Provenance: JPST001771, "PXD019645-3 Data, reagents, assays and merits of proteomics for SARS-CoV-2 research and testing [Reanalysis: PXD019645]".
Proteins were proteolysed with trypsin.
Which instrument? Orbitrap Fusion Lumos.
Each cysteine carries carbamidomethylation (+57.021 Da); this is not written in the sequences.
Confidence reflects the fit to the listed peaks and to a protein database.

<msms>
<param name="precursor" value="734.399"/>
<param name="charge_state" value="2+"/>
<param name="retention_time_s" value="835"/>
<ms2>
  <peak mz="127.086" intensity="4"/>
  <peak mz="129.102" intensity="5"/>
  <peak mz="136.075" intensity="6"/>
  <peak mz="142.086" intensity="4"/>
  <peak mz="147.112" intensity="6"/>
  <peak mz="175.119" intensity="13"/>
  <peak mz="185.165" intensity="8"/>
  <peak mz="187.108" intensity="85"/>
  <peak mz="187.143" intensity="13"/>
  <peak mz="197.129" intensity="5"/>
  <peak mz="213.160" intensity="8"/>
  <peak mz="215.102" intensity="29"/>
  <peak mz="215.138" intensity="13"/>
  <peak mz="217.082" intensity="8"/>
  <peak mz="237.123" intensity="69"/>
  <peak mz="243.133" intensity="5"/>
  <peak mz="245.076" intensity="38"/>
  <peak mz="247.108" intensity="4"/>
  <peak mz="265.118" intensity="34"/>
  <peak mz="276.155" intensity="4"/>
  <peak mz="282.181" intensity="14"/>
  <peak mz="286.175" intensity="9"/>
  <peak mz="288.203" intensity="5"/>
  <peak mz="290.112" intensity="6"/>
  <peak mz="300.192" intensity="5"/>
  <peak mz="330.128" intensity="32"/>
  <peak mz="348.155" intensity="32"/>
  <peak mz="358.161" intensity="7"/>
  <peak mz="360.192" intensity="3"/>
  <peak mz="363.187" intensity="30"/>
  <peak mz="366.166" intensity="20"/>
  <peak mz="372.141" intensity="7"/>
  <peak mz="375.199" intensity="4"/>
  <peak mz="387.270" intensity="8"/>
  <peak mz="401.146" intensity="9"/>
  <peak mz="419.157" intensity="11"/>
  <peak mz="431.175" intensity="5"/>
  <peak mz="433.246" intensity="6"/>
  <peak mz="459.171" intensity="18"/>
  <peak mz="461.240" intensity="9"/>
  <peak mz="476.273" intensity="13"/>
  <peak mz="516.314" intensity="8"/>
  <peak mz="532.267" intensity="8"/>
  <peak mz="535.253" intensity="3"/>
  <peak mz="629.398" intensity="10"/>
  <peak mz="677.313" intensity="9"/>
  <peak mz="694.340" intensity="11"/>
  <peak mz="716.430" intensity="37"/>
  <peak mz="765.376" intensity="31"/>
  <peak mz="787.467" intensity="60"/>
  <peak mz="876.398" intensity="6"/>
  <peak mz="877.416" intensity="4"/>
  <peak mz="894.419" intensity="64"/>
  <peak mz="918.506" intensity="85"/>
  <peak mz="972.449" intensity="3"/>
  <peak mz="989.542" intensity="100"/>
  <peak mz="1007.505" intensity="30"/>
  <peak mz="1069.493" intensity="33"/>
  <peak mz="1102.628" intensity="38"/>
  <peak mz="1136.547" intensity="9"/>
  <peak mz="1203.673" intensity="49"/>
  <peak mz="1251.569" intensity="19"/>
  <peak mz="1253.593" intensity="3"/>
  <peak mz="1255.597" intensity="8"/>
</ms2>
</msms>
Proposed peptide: TYTLAMASLEVIR [confident]
PTMs: none
Elemental formula: C65H110N16O20S
Calculated monoisotopic mass: 1466.7803 Da
Intensity explained: 52%
Bonds covered: 11 of 12
Precursor neutral mass: 1466.783 Da
Matched peaks: 989.542: y_9, 918.506: y_8, 237.123: a_2, 787.467: y_7, 1203.673: y_11, 1102.628: y_10, 716.430: y_6, 265.118: b_2, 348.155: b_3-H2O, 366.166: b_3, 175.119: y_1, 215.138: int(TL), 187.143: int(TL-CO), 629.398: y_5, 286.175: int(TLA), 461.240: b_4-H2O, 387.270: y_3, 516.314: y_4, 213.160: int(VI), 185.165: int(VI-CO), 136.075: Y immonium, 288.203: y_2, 197.129: int(TL-H2O), 243.133: int(LE), 247.108: b_2-H2O